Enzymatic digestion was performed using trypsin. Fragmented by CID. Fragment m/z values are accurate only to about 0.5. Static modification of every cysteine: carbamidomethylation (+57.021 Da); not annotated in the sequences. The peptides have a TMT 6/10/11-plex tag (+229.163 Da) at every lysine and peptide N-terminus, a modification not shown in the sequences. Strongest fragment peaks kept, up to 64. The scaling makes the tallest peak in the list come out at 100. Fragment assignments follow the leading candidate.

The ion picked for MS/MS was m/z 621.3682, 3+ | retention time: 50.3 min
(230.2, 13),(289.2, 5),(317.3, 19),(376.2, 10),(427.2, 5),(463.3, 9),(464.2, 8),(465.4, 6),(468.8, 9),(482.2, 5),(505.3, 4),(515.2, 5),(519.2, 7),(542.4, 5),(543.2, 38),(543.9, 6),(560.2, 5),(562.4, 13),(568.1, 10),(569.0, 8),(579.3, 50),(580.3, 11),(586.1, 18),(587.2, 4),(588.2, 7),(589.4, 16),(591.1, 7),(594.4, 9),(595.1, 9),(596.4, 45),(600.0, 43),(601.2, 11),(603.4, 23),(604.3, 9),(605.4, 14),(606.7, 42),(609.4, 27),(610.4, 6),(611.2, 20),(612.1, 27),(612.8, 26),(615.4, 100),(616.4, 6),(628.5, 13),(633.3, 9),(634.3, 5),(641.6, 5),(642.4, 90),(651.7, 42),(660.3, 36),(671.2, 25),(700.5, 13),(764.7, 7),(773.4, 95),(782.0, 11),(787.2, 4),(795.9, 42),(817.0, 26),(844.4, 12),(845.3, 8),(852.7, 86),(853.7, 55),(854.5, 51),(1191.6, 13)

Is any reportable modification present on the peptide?
No modifications to list.

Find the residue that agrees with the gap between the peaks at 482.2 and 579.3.
A gap of 97.1 fits proline (P), residue mass 97.1.

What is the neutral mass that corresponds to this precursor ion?
By the relation M = (m/z − 1.00728) × 3, M is 1861.083 Da.

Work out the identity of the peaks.
482.2: y4 | 579.3: y5 | 468.8: y6²⁺ | 519.2: y7²⁺ | 1191.6: y9 | 596.4: y9²⁺ | 660.3: y10²⁺ | 773.4: y12²⁺ | 317.3: b1 | 543.2: b3 | 671.2: b4 | 642.4: b8²⁺ | 795.9: b11²⁺ | 844.4: b12²⁺ | 633.3: b8-H2O²⁺ | 289.2: a1 | 515.2: a3 | 615.4: prec-H2O³⁺ | 580.3: y5 iso1

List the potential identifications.
SPEQPGTKPPLPR (prob. 0.99)

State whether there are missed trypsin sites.
Missed sites: 0.

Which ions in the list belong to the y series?
y4, y5, y6, y7, y9, y10 and y12.